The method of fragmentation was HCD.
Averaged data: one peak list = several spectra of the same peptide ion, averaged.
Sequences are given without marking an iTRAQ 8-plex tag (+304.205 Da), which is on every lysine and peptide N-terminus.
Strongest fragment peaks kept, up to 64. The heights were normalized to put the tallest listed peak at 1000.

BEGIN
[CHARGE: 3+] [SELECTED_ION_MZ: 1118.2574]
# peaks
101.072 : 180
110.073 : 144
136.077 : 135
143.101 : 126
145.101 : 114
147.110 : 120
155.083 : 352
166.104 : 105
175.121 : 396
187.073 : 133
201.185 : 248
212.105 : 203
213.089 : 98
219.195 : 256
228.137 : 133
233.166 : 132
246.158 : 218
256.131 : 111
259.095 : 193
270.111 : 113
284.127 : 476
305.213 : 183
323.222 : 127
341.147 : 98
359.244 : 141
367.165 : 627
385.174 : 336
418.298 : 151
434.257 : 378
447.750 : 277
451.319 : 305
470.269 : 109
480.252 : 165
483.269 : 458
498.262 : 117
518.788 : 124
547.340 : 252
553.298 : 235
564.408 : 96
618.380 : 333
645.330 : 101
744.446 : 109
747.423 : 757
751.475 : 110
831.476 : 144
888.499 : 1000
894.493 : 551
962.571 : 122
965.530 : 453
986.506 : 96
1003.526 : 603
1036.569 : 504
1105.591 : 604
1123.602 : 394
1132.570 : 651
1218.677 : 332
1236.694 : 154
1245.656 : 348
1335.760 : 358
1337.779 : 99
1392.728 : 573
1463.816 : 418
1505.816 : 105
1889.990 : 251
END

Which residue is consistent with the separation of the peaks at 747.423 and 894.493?
The interval measures 147.070 and matches phenylalanine (F), residue mass 147.068.

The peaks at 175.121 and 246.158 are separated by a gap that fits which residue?
The interval measures 71.037 and matches alanine (A), residue mass 71.037.

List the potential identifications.
ELAEFAASLVQPGETIFIEN[Deamidated]GSSNALLAR
ID confidence: 0.99

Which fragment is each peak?
Imm-Q (101.07) | internal-PG (155.08) | y1+ (175.12) | internal-GE (187.07) | internal-VQ (228.14) | y2+ (246.16) | internal-PGE (284.13) | intact tag (305.21) | y3+ (359.24) | internal-PGET (385.17) | b1+ (434.26) | internal-PGETI (498.26) | b2+ (547.34) | b3+ (618.38) | internal-PGETIF (645.33) | y7+ (744.45) | b4+ (747.42) | y8+ (831.48) | y9+ (888.50) | b5+ (894.49) | b6+ (965.53) | y10-NH3+ (986.51) | y10+ (1003.53) | b7+ (1036.57) | b8-H2O+ (1105.59) | b8+ (1123.60) | y11+ (1132.57) | b9-H2O+ (1218.68) | b9+ (1236.69) | y12+ (1245.66) | b10+ (1335.76) | y13+ (1392.73) | b11+ (1463.82) | y14+ (1505.82) | y18+ (1889.99)

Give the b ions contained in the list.
b1, b2, b3, b4, b5, b6, b7, b8, b9, b10 and b11.